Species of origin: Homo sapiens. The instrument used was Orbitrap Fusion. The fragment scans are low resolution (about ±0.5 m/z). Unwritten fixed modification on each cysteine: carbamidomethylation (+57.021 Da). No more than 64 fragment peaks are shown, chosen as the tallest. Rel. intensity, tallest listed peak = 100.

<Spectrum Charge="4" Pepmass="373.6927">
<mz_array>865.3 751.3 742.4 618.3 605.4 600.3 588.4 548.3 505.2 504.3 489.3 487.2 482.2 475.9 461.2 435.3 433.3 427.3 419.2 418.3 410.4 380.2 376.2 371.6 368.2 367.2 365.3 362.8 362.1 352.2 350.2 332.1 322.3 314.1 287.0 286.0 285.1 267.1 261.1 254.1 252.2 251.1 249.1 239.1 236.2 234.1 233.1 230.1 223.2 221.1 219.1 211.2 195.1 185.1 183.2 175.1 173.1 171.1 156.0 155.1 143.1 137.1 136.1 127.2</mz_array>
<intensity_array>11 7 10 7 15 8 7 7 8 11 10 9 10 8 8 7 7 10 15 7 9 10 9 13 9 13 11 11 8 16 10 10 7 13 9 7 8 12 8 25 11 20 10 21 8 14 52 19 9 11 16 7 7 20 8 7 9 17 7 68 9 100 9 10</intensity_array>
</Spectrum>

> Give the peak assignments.
137.1 y1-H2O
155.1 y1
233.1 a2
236.2 y2-H2O
254.1 y2
261.1 b2
367.2 y3
371.6 y6(2+)
435.3 b8-H2O(2+)
487.2 y4-NH3
504.3 y4
605.4 y5
742.4 y6

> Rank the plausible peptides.
FLGGDMEHTHLVK[+8.0142]
Match confidence: 99%

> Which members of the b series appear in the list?
b2.